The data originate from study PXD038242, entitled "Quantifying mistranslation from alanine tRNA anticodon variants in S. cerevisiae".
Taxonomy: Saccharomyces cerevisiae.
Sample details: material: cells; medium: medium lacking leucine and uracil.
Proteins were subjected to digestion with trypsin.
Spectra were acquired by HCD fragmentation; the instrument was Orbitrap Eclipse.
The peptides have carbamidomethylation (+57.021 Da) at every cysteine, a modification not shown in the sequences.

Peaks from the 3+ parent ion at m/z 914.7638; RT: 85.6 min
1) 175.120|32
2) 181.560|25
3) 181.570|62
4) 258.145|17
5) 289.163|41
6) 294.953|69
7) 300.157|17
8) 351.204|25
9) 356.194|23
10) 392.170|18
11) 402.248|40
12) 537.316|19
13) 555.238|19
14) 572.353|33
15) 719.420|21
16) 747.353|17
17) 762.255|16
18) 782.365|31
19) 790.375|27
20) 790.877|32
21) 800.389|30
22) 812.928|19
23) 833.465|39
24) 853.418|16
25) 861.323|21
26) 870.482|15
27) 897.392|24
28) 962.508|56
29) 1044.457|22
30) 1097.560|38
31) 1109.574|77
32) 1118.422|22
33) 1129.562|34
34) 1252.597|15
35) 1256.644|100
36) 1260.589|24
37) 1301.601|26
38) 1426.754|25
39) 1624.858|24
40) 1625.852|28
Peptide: CTDGPCAVEQPTK[Acetyl]FFENFK[Acetyl]LGGR
Posterior probability: 0.90
Runners-up: none in contention
Molecular formula: C120H180N32O38S2
Precursor mass error: +4.3 ppm
Intensity explained: 49%
Bond coverage: 13 of 22
From protein: Transcription factor PDR1 (PDR1, P12383)
Residues whose order the peaks leave open: C1-A7, E9-Q10, P11-T12
What each peak is: {"175.120": "y1", "289.163": "y3", "300.157": "int. AVE", "402.248": "y4", "572.353": "y5", "719.420": "y6", "762.255": "b7", "812.928": "y13++", "833.465": "y7", "861.323": "b8", "962.508": "y8", "1109.574": "y9", "1118.422": "b10", "1256.644": "y10", "1426.754": "y11", "1624.858": "y13", "1625.852": "y13 13C"}